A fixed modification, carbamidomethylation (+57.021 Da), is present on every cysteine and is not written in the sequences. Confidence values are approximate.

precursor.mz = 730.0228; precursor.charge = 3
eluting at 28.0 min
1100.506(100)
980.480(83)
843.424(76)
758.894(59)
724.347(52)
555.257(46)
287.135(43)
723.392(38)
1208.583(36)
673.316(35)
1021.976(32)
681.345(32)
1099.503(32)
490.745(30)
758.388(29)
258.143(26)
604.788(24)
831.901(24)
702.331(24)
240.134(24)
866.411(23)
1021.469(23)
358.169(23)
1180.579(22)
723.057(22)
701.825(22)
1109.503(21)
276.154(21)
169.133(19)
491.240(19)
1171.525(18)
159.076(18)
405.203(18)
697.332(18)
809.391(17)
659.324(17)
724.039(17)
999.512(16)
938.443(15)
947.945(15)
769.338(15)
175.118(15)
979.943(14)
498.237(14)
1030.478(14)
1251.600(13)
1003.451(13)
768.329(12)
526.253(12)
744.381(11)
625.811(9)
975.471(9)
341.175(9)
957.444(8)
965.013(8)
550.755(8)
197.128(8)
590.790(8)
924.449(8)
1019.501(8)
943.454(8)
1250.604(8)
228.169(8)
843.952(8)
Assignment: RTHSAQQEGNVHGLFSYEK
Conf.: high
Calculated monoisotopic mass: 2187.0457 Da
Error: +0.4 ppm
Intensity explained: 57%
Bond coverage: 12 of 18
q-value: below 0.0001
From protein: Inosine-5'-monophosphate dehydrogenase (A0A7M7T9R4)
Protein positions: 503-521
Measured neutral mass: 2187.047 Da
Stretches of unproven order: R1-Q6, S16-Y17
Matched peaks:
mz,ion
159.076,int SA
258.143,y2-H2O
276.154,y2
287.135,int SAQ
341.175,b6++
405.203,b7++
490.745,y8++
498.237,b9++
526.253,y4
555.257,b10++
604.788,b11++
625.811,y11++
673.316,y5
681.345,b6
701.825,b13++
702.331,b13++ iso1
724.347,precursor-NH3+++
809.391,b7
831.901,b15++
843.424,y7
866.411,b16-H2O++
938.443,b8
947.945,b17-H2O++
957.444,y17-NH3++
980.480,y8
1021.469,b18++
1021.976,b18++ iso1
1109.503,b10
1180.579,a11
1208.583,b11
1250.604,y11

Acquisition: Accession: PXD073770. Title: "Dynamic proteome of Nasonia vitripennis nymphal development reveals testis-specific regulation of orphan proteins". The sample originates from Nasonia vitripennis. The peptides result from digestion with trypsin. The peptides were measured on Q Exactive HF.